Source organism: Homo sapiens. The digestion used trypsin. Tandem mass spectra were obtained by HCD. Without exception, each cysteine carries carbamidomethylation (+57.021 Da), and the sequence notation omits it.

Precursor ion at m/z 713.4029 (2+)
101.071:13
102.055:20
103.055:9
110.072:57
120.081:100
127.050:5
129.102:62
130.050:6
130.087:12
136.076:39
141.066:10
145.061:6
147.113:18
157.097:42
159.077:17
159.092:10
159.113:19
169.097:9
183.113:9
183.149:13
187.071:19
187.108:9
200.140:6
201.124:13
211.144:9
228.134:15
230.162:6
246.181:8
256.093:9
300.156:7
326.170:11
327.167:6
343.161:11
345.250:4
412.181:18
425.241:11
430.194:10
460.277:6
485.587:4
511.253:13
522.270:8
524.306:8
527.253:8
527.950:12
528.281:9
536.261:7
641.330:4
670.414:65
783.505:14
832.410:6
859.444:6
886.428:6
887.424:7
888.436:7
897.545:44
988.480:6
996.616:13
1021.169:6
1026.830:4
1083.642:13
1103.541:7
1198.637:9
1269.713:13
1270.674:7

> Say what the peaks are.
  147.113 y1
  246.181 y2
  345.250 y3
  460.277 y4
  670.414 y6
  783.505 y7
  897.545 y8
  996.616 y9
  1083.642 y10
  1269.713 y12
  157.097 b1
  228.134 b2
  343.161 b3
  430.194 b4
  130.087 y1-NH3
  412.181 b4-H2O
  511.253 b5-H2O
  129.102 a1
  200.140 a2
  159.077 AD-CO internal
  159.113 SV-CO internal
  169.097 SV-H2O internal
  183.149 LP-CO internal
  187.071 AD internal
  187.108 SV internal
  211.144 LP internal
  326.170 PLD internal
  425.241 PLDV internal
  524.306 PLDVV internal

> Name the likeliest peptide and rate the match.
(carb)-IADSVNLPLDVVK
Confidence: secure, 99%

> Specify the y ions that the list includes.
y1, y2, y3, y4, y6, y7, y8, y9, y10 and y12.

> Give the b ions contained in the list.
b1, b2, b3 and b4.

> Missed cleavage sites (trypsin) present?
None present.